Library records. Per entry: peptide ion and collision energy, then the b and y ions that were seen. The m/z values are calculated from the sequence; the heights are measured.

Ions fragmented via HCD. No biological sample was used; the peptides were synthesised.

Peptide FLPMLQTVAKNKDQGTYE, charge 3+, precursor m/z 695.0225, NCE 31
148.060	23	y1+
261.160	34	b2+
311.124	26	y2+
358.213	1	b3+
412.171	2	y3+
469.193	3	y4+
489.253	1	b4+
541.759	2	y9++
577.278	2	y10++
597.251	7	y5+
622.347	2	b11++
677.336	6	y12++
712.278	1	y6+
730.396	2	b6+
741.365	11	y13++
797.907	30	y14++
840.373	4	y7+
863.427	18	y15++
911.954	100	y16++
954.416	9	y8+
968.496	3	y17++
1082.511	7	y9+
1153.548	14	y10+
1252.617	5	y11+
1353.664	5	y12+
1481.723	2	y13+

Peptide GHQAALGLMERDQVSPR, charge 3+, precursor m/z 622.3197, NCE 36
175.119	9	y1+
195.088	99	b2+
272.172	9	y2+
323.146	24	b3+
359.204	8	y3+
394.183	7	b4+
429.233	11	y7++
458.272	3	y4+
465.220	5	b5+
559.275	5	y9++
586.331	27	y5+
615.817	3	y10++
635.326	2	b7+
644.327	21	y11++
700.869	23	y12++
701.358	21	y6+
736.388	39	y13++
771.906	89	y14++
835.936	100	y15++

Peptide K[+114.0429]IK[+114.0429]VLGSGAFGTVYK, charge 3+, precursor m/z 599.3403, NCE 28
147.113	10	y1+
284.160	2	y5++
299.687	3	b3++
310.176	20	y2+
349.221	5	b4++
356.229	25	b2+
357.695	12	y6++
393.213	4	y7++
405.763	21	b5++
409.245	7	y3+
421.724	3	y8++
434.274	6	b6++
465.240	7	y9++
477.790	8	b7++
493.751	2	y10++
506.301	4	b8++
510.292	7	y4+
541.819	14	b9++
550.293	10	y11++
567.314	47	y5+
598.367	20	b3+
599.827	6	y12++
615.354	2	b10++
643.864	2	b11++
694.388	3	b12++
697.436	47	b4+
714.382	81	y6+
720.896	13	y13++
777.438	2	y14++
785.419	26	y7+
810.520	21	b5+
825.454	5	b14++
842.441	59	y8+
867.541	14	b6+
929.473	36	y9+
954.573	4	b7+
986.494	100	y10+
1011.595	3	b8+
1082.632	6	b9+
1099.578	17	y11+
1198.647	3	y12+

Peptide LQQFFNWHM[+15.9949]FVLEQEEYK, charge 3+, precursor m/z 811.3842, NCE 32
147.113	39	y1+
242.150	100	b2+
310.176	64	y2+
370.208	21	b3+
439.219	17	y3+
568.261	24	y4+
696.320	34	y5+
734.842	28	y11++
825.362	50	y6+
884.904	14	y13++
938.447	54	y7+
1031.972	26	y15++
1037.515	31	y8+
1184.583	44	y9+
1331.619	17	y10+
1468.678	20	y11+

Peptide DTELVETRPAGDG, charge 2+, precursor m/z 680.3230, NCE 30
191.066	3	y2+
217.082	19	b2+
319.125	1	y4+
346.124	68	b3+
416.178	23	y5+
459.209	36	b4+
558.277	7	b5+
572.279	17	y6+
642.807	2	b12++
673.326	41	y7+
687.320	2	b6+
788.367	1	b7+
802.369	100	y8+
901.437	88	y9+
944.468	15	b8+
1014.521	31	y10+
1112.558	3	b10+
1143.564	8	y11+
1169.580	2	b11+

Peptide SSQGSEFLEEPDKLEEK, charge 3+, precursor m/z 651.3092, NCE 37
147.113	23	y1+
175.071	32	b2+
276.155	29	y2+
303.130	3	b3+
323.692	1	y5++
360.151	6	b4+
405.198	13	y3+
429.732	29	y7++
494.253	4	y8++
518.282	26	y4+
558.775	7	y9++
615.317	13	y10++
646.377	34	y5+
688.851	13	y11++
753.372	3	y12++
761.404	13	y6+
796.888	3	y13++
825.399	11	y14++
858.457	100	y7+
889.428	1	y15++
903.407	3	b16++
987.499	23	y8+
1116.542	35	y9+
1229.626	19	y10+
1376.694	8	y11+

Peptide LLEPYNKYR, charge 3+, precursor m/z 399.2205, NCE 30
175.119	20	y1+
227.175	10	b2+
290.664	5	y4++
338.182	25	y2+
372.195	10	y5++
420.722	100	y6++
466.277	16	y3+
485.243	2	y7++
541.785	4	y8++
580.320	31	y4+
743.383	29	y5+
840.436	47	y6+

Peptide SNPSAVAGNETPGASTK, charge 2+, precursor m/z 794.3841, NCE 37
147.113	3	y1+
202.082	20	b2+
248.160	5	y2+
299.135	4	b3+
335.193	12	y3+
386.167	2	b4+
406.230	4	y4+
457.204	3	b5+
463.251	5	y5+
556.273	3	b6+
560.304	100	y6+
661.352	16	y7+
693.847	2	y15++
790.394	5	y8+
904.437	5	y9+
961.458	22	y10+
1032.496	26	y11+
1131.564	9	y12+
1202.601	5	y13+
1289.633	3	y14+
1386.686	1	y15+

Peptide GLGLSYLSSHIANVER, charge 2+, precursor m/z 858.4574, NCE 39
171.113	79	b2+
175.119	59	y1+
228.134	100	b3+
304.162	14	y2+
341.218	5	b4+
403.230	8	y3+
428.250	6	b5+
463.246	4	y8++
506.762	5	y9++
517.273	19	y4+
563.304	7	y10++
588.310	61	y5+
591.314	3	b6+
644.836	2	y11++
688.352	2	y12++
701.394	41	y6+
773.405	1	y14++
838.453	28	y7+
925.485	31	y8+
1012.517	77	y9+
1015.521	1	b10+
1125.601	42	y10+
1288.664	23	y11+
1375.696	36	y12+
1488.781	2	y13+
1545.802	4	y14+

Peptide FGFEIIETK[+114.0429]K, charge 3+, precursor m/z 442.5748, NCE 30
147.113	5	y1+
205.097	42	b2+
245.653	1	y3++
352.166	26	b3+
366.716	5	y5++
389.251	27	y2+
423.258	1	y6++
481.208	71	b4+
490.298	60	y3+
561.314	1	y8++
594.292	29	b5+
619.341	100	y4+
707.376	3	b6+
732.425	39	y5+
845.509	11	y6+
974.552	4	y7+

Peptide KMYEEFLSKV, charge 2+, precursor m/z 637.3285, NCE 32
118.086	6	y1+
246.181	94	y2+
260.143	28	b2+
333.213	72	y3+
423.206	22	b3+
446.297	28	y4+
552.249	17	b4+
593.366	33	y5+
681.291	39	b5+
722.408	22	y6+
828.360	61	b6+
851.451	28	y7+
941.444	72	b7+
1014.514	100	y8+
1028.476	61	b8+
1145.555	67	y9+

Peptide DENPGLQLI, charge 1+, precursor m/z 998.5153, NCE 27
132.102	3	y1+
245.077	3	b2+
359.120	11	b3+
373.245	7	y3+
456.173	2	b4+
486.329	1	y4+
513.194	16	b5+
626.278	24	b6+
640.403	100	y6+
754.337	29	b7+
754.446	3	y7+
867.421	30	b8+

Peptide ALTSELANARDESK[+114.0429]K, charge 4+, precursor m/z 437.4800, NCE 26
147.113	5	y1+
185.128	29	b2+
286.176	5	b3+
354.516	1	y8+++
378.195	3	y9+++
389.251	2	y2+
415.890	3	y10+++
438.730	3	y6++
474.249	18	y7++
476.283	3	y3+
487.915	5	y12+++
502.251	8	b5+
521.597	10	y13+++
531.270	80	y8++
559.292	1	y14+++
566.789	100	y9++
605.325	2	y4+
615.335	5	b6+
623.331	73	y10++
687.852	76	y11++
720.352	1	y5+
731.368	37	y12++
781.892	2	y13++

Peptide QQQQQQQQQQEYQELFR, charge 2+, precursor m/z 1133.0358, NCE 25
175.119	59	y1+
257.124	59	b2+
322.187	88	y2+
385.183	65	b3+
435.271	76	y3+
513.242	41	b4+
564.314	82	y4+
641.300	41	b5+
692.373	65	y5+
769.359	29	b6+
855.436	100	y6+
876.919	12	y13++
897.417	24	b7+
940.948	18	y14++
984.479	76	y7+
1004.977	29	y15++
1025.476	29	b8+
1112.537	94	y8+
1153.534	12	b9+
1240.596	94	y9+
1281.593	12	b10+
1368.654	88	y10+
1410.636	12	b11+
1496.713	76	y11+
1573.699	12	b12+
1624.771	53	y12+
1701.758	12	b13+
1752.830	29	y13+
1880.889	18	y14+